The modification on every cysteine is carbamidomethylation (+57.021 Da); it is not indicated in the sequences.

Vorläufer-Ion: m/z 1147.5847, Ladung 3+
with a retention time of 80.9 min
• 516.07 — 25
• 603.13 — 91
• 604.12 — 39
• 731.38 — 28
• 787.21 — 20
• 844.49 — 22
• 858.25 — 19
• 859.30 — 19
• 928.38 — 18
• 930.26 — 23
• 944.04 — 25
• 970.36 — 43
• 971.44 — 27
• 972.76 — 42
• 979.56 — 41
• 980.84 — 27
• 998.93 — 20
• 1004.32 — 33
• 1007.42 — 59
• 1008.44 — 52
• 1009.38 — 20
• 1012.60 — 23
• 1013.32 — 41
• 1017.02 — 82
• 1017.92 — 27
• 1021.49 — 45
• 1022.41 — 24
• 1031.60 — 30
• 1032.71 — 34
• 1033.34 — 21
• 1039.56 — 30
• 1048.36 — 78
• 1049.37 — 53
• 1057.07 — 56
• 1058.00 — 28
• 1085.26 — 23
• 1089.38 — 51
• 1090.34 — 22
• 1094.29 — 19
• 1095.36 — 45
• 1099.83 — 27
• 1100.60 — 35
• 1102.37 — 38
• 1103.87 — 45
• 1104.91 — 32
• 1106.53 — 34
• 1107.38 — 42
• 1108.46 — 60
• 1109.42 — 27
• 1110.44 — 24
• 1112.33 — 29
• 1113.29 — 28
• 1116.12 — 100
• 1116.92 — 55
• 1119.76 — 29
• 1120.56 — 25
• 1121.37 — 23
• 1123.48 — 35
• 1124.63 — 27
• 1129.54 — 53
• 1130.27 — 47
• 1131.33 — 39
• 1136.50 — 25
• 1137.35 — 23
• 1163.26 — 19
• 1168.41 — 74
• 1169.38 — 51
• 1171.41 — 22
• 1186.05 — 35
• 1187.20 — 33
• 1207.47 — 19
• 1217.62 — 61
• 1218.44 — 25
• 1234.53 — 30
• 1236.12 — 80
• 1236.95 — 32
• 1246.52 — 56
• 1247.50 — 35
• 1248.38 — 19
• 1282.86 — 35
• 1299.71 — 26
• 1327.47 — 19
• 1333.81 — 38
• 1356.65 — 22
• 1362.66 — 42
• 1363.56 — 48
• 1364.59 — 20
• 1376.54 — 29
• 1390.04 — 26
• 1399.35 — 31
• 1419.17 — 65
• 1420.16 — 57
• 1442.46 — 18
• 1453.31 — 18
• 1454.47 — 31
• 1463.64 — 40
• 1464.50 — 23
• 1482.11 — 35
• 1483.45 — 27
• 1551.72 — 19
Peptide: MFAGAGGALGHPPPDSPTLDTSEQVYISSLALLK - confident
Modifications: none
Elemental formula: C154H242N38O49S
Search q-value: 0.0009
Neutral mass: 3439.732 Da
Annotated peaks: 731.38 (y_7); 844.49 (y_8); 970.36 (b_11); 971.44 (b_11 13C); 1007.42 (y_9); 1033.34 (y_19++); 1039.56 (b_22++); 1103.87 (b_23++ or y_33+++); 1106.53 (y_10); 1168.41 (b_24++); 1217.62 (b_25++); 1234.53 (y_11); 1236.12 (y_23++); 1363.56 (y_12); 1364.59 (y_12 13C); 1376.54 (b_15); 1390.04 (y_26++ or b_28-H2O++); 1399.35 (b_28++); 1442.46 (b_29++); 1463.64 (b_16); 1464.50 (b_16 13C); 1482.11 (y_29++); 1551.72 (y_14)

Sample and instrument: Protease for the digest: trypsin. Fragmentation method: CID. MS2 resolution: low (0.5 m/z tolerance).